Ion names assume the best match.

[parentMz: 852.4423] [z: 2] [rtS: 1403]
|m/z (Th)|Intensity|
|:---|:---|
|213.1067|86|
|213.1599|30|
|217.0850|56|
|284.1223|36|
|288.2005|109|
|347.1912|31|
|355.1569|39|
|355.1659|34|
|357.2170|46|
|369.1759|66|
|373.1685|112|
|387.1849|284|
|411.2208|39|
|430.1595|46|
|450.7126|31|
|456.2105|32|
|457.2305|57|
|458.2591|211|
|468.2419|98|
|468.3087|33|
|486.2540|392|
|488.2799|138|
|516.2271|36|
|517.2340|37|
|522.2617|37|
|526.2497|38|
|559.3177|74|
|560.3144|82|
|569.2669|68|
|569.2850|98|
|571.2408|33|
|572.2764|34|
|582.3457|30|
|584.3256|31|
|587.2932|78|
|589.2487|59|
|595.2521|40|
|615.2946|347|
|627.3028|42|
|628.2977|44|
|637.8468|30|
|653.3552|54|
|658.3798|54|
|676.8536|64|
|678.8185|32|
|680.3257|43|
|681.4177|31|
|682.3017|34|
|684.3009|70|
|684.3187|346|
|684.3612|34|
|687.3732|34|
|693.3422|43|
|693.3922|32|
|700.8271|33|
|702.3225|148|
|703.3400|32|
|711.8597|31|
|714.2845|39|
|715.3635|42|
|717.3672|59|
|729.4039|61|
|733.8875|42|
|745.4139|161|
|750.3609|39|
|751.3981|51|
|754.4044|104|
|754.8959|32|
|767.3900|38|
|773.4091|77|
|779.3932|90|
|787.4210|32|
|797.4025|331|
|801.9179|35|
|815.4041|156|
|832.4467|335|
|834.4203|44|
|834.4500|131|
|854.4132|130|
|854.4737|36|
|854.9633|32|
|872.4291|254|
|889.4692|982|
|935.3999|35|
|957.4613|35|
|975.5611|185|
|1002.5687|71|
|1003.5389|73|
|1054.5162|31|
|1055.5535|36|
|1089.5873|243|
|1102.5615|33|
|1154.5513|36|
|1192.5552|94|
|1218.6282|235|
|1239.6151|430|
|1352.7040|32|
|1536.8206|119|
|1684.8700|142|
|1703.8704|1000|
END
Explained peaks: y2 (288.2005), y4 (488.2799), y5 (559.3177), y6 (658.3798), y7 (745.4139), y8 (832.4467), y9 (889.4692), y11 (1089.5873), y12 (1218.6282), y15^2+ (773.4091), b4 (387.1849), b5 (486.2540), b6 (615.2946), b7 (702.3225), b8 (815.4041), b9 (872.4291), b4-H2O (369.1759), b5-H2O (468.2419), b7-H2O (684.3187), b8-H2O (797.4025), b9-H2O (854.4132), a5 (458.2591), p (1703.8704)
Putative IDs:
- SALDVESIGSSVAEALR: 0.99
Error: -2.2 ppm; Bonds covered: 12 of 16; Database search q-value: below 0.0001; Organism: Akkermansia muciniphila

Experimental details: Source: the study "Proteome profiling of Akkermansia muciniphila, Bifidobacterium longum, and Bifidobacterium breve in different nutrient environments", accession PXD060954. Sample organism: Akkermansia muciniphila ATCC BAA-835. Cell pellets lysed in 8 M urea, reduced, FASP alkylation and trypsin digestion, C18 ZipTip desalting; nanoElute C18 (25 cm Aurora) separation on a timsTOF Pro in positive DDA-PASEF mode; spectral counting (NSAF) quantification. Sample conditions: strain: ATCC BAA-835; treatment: monoculture; medium: BHI base medium; material: cell pellet; time: 24 h. Protease used: trypsin. Instrument | timsTOF Pro.